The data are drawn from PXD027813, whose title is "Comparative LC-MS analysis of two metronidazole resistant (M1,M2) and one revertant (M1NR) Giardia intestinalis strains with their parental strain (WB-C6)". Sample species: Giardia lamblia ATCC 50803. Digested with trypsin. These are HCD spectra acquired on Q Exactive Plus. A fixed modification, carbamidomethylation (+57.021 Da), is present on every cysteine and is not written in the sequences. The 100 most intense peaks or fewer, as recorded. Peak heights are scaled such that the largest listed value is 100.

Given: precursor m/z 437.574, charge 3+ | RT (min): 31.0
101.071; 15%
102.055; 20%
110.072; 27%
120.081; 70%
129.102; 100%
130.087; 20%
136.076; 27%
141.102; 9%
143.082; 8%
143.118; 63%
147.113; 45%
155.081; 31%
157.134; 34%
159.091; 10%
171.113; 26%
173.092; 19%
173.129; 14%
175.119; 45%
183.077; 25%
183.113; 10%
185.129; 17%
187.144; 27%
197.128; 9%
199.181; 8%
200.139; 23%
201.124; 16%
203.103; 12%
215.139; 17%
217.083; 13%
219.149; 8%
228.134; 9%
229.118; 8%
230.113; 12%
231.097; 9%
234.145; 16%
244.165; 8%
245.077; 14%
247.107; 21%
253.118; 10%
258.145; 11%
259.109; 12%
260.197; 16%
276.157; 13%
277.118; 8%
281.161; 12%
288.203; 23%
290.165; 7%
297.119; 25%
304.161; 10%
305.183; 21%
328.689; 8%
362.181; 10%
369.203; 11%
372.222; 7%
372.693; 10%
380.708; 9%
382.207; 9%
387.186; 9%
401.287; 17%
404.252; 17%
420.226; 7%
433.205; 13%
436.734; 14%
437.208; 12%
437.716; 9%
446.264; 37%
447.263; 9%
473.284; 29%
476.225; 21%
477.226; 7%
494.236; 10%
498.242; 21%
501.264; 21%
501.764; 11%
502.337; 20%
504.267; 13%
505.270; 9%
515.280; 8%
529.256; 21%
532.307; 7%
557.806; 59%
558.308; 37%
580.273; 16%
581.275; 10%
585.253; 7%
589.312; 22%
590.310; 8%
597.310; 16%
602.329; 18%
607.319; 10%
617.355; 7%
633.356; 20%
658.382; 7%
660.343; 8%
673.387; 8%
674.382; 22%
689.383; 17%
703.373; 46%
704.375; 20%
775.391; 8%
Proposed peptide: EIHNIATQVASK
Confidence: almost certain, 99%
Competing matches: nothing close
PTMs: none; Elemental formula: C56H95N17O19; Explained intensity: 25%; Cleavages seen: 8 of 11; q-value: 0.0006; Organism: Giardia intestinalis; Measured neutral mass: 1309.700 Da; Residues the ladder does not order: E1-N4
Peak identities: 101.071 = Q immonium, 102.055 = a1, 110.072 = H immonium, 129.102 = y1-18, 130.087 = y1-17, 147.113 = y1, 215.139 = a2, 234.145 = y2, 258.145 = y5-17(2+), 304.161 = b5(2+), 305.183 = y3, 362.181 = b3-18, 404.252 = y4, 476.225 = b4-18, 477.226 = b4-18 M+1, 494.236 = b4, 515.280 = y5-17, 532.307 = y5, 589.312 = b5-18, 590.310 = b5-18 M+1, 607.319 = b5, 633.356 = y6, 660.343 = b6-18